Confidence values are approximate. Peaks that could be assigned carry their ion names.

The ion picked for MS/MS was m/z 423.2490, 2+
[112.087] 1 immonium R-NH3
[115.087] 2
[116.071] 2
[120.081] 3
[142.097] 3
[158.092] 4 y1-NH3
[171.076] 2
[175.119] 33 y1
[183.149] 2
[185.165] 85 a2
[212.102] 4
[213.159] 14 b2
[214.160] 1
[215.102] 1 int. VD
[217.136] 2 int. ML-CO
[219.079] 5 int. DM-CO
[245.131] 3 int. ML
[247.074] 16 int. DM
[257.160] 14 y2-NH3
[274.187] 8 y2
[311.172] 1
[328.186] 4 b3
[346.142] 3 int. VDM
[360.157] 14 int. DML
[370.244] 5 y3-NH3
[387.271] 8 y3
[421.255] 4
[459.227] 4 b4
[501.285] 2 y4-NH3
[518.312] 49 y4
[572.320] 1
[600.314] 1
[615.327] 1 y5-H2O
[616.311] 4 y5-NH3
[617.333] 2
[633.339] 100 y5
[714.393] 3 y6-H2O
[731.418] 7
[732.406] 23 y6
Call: LVDMLVR, 65%; else IVDMLVR, 35%
Mass alone cannot separate the I and L versions.

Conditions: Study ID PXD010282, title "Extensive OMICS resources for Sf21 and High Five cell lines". Species in the dataset: Spodoptera frugiperda and Trichoplusia ni. Sample conditions: strain: Sf21; material: cells; extract: tryptic peptides, high pH reversed-phase prefractionated; method: MaxQuant Andromeda peak list, HCD FTMS. Cleavage enzyme: trypsin. The peak lists were processed by MaxQuant, which moves fragments of known charge to their 1+ m/z.